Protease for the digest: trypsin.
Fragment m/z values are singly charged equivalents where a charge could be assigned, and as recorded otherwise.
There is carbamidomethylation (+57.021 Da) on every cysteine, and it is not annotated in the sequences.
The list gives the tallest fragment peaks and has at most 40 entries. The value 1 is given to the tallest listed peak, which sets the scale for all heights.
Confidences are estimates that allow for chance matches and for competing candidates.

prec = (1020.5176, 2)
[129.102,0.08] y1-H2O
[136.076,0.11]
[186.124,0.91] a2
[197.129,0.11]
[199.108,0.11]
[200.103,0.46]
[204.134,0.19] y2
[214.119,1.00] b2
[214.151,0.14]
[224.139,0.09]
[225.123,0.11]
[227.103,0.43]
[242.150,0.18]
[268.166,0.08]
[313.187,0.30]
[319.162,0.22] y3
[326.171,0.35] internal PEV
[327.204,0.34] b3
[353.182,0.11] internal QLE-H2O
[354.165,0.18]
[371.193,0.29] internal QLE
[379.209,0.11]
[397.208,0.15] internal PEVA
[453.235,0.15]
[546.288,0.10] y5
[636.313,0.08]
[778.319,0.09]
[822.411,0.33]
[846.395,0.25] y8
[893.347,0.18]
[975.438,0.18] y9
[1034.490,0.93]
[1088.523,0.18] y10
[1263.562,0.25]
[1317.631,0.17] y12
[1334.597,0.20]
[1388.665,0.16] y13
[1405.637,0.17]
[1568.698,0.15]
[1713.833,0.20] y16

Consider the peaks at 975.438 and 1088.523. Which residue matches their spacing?
Peak-to-peak difference 113.085; matches leucine or isoleucine (L/I), residue mass 113.084.

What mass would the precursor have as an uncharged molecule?
2039.021 Da, obtained as 2 × (m/z − 1.00728).

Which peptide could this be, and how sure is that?
NVLPEVATQLEGNENIDGK
P(correct): 99%

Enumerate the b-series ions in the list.
b2 and b3.